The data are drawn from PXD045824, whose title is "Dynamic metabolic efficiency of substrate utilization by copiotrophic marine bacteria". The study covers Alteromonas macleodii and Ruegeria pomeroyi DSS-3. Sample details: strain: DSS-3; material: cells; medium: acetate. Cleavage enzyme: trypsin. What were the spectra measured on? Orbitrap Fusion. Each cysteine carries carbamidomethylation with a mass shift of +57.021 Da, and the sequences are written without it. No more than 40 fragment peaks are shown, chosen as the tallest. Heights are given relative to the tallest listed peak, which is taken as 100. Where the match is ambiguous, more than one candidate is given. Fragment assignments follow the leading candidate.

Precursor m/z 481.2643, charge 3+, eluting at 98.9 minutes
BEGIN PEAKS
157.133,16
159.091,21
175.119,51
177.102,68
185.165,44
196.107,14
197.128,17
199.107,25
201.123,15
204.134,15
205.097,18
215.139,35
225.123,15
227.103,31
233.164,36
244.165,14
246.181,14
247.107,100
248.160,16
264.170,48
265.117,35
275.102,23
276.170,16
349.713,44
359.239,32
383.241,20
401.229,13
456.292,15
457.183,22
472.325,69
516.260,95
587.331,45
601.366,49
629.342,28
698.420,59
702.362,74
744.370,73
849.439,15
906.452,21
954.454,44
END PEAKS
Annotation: y1 +R at 175.119 | y3 +AL at 359.239 | y4 +I at 472.325 | y5 +E at 601.366 | y6 +P at 698.420 | y6^2+ at 349.713 | b3 +RML at 401.229 | b3^2+ at 201.123 | b4 +D at 516.260 | b5 +L at 629.342 | b6 +D at 744.370
Peptide candidates: {"RMLDLDPEIALR": "99%"}
Theoretical neutral mass: 1440.7759 Da; Mass error: -3.3 ppm; Intensity explained: 38%; Source protein: Molybdopterin molybdenumtransferase (moaA, Q5LRH5); Location: 310-321; Species: Ruegeria pomeroyi